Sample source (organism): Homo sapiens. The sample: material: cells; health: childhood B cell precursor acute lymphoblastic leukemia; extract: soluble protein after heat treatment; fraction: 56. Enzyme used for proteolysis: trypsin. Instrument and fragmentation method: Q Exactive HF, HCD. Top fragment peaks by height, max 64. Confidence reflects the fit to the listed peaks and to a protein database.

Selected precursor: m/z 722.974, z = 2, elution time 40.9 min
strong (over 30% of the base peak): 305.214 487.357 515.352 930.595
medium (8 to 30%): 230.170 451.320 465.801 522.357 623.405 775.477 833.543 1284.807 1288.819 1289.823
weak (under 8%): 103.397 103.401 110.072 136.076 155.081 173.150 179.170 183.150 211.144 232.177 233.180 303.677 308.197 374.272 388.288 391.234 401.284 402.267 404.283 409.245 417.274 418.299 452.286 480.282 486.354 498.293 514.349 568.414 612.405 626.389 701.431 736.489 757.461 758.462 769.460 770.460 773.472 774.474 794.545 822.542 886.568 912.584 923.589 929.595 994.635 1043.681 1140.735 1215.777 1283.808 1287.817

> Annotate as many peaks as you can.
451.320 [y1 +K[TMTpro]], 522.357 [y2 +A], 623.405 [y3 +T], 736.489 [y4 +L], 833.543 [y5 +P], 417.274 [y5++], 930.595 [y6 +P], 465.801 [y6++], 1043.681 [y7 +L], 402.267 [b1 +[TMTpro]-P], 515.352 [b2 +L], 612.405 [b3 +P], 822.542 [b5 +PL], 923.589 [b6 +T], 994.635 [b7 +A], 912.584 [y6-H2O], 374.272 [a1], 487.357 [a2], 794.545 [a5], 183.150 [int LP-CO], 211.144 [int LP], 308.197 [int LPP], 409.245 [int PPLT], 480.282 [int PPLTA], 305.214 [whole tag]

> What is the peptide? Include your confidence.
[TMTpro]-PLPPLTAK[TMTpro]
Assignment confidence: 0.99
Alternatives: none found

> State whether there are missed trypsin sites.
None were missed.

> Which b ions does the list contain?
b1, b2, b3, b5, b6 and b7.

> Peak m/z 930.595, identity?
The ion observed at m/z 930.595 is y6. It represents the last 6 residues (PPLTAK), charge 1+.